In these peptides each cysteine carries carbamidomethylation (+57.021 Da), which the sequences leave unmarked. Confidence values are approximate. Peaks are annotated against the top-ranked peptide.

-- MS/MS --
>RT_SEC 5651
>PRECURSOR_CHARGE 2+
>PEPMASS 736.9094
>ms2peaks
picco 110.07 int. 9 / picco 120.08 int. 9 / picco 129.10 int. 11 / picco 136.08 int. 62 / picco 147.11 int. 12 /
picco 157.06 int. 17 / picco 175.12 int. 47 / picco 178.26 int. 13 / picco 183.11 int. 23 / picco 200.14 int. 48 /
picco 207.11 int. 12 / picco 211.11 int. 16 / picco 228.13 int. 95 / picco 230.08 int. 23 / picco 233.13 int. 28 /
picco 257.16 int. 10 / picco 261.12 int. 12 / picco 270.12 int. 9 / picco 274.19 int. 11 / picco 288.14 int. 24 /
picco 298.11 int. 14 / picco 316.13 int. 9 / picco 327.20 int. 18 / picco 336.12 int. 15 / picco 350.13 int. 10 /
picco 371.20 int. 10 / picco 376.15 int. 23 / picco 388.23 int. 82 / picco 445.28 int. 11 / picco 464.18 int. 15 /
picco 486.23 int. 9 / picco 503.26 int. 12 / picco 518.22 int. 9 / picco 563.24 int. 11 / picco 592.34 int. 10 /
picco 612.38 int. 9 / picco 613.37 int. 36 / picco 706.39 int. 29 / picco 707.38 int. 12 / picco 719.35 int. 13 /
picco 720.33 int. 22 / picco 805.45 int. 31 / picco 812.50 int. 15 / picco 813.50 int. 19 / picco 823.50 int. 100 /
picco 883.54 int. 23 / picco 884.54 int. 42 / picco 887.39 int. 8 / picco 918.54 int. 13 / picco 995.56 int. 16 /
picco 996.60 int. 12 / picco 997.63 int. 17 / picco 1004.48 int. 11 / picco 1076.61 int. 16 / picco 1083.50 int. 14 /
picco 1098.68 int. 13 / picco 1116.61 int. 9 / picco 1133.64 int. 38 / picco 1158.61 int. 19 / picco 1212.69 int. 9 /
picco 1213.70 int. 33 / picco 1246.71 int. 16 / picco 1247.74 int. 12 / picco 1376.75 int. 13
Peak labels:
y1 175.12
y6 612.38
y8 812.50
y9 883.54
y12 1212.69
b2 261.12
b3 376.15
a2 233.13
Y immonium 136.08
Best match: PYDTLATVIGLGPR
Reliability: 80%
Alternative assignments: another sequence or form (20%)
Precursor neutral mass: 1471.804 Da

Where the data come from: The biological material was derived from Moorella thermoacetica ATCC 39073. Experimental condition: strain: ATCC 39073. Proteolysis was carried out with trypsin. Mass spectrometer: Orbitrap Fusion Lumos. Fragmentation method: HCD.